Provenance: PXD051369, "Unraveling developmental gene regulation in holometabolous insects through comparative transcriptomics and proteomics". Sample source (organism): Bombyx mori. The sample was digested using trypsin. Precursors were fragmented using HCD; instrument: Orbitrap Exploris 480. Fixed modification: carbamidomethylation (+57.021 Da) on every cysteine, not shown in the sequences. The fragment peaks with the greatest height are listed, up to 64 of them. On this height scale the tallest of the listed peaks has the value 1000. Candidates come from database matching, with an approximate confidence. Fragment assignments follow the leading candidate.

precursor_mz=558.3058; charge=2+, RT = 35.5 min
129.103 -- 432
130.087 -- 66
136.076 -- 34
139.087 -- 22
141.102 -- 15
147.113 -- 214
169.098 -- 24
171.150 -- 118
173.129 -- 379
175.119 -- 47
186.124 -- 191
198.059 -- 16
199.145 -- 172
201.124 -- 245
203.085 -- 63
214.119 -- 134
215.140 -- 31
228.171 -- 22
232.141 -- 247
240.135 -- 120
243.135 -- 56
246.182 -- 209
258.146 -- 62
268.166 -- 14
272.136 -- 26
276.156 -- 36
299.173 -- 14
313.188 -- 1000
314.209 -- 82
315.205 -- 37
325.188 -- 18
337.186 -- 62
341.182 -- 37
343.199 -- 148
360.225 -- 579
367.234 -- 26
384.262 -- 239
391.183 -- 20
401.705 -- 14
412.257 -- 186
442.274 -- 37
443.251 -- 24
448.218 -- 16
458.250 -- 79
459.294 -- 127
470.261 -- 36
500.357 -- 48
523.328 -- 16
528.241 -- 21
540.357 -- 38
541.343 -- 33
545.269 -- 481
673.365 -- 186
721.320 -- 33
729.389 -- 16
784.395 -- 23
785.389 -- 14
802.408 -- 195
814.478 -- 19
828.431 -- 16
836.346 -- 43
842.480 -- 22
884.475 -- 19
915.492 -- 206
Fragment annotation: {"y(1) +R": 175.119, "y(2) +G": 232.141, "y(4) +TD": 448.218, "y(5) +P": 545.269, "y(6) +K": 673.365, "y(6)^2": 337.186, "y(7) +E": 802.408, "y(7)^2": 401.705, "y(8) +L": 915.492, "y(8)^2": 458.250, "b(2) +SI": 201.124, "b(3) +L": 314.209, "b(4) +E": 443.251, "b(8)": 884.475, "y(5)-NH3": 528.241, "y(7)-H2O": 784.395, "a(2)": 173.129}
Possible sequences: {"SILEKPTDGR": "99%"}
Molecular formula: C47H82N14O17
Calculated monoisotopic mass: 1114.5982 Da
Share of listed intensity explained: 32%
Cleavages seen: 7 of 9
Protein: Angiotensin-converting enzyme (B9X255)
Residues: 333-342
Protein's organism: Bombyx mori
Precursor neutral mass: 1114.597 Da